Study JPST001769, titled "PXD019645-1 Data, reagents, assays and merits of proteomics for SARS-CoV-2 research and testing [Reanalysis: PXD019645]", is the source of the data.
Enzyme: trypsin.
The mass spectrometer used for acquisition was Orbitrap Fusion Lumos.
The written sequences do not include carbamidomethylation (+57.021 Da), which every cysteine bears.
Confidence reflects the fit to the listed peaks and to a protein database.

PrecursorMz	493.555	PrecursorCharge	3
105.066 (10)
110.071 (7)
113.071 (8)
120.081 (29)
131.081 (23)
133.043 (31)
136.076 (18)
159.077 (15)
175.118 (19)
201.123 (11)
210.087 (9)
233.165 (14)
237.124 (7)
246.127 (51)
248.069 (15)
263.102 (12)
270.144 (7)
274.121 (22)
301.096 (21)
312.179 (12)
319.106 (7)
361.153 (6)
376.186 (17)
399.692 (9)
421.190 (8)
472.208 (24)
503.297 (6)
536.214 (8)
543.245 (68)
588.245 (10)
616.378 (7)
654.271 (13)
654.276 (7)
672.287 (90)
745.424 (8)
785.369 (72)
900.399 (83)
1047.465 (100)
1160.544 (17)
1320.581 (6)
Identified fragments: 175.118 is y1 +R; 312.179 is y2 +H; 472.208 is y3 +C; 543.245 is y4 +A; 672.287 is y5 +E; 785.369 is y6 +I; 900.399 is y7 +D; 1047.465 is y8 +F; 1160.544 is y9 +L; 1320.581 is y10 +C; 159.077 is b2 +AS; 319.106 is b3 +C; 654.276 is y5-H2O; 301.096 is b3-H2O; 131.081 is a2; 246.127 is internal CL-CO; 248.069 is internal SC; 263.102 is internal FD; 274.121 is internal CL; 361.153 is internal SCL; 376.186 is internal LFD; 421.190 is internal CLF; 536.214 is internal CLFD; 110.071 is imm. H; 120.081 is imm. F; 133.043 is imm. C(cam)
Top hit: ASCLFDIEACHR (confidence 99%)
Elemental formula: C61H95N19O20S2 | Theoretical neutral mass: 1477.6442 Da | Explained intensity: 85% | Cleavages seen: 10 of 11 | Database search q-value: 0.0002 | Residues whose order the peaks leave open: A1-S2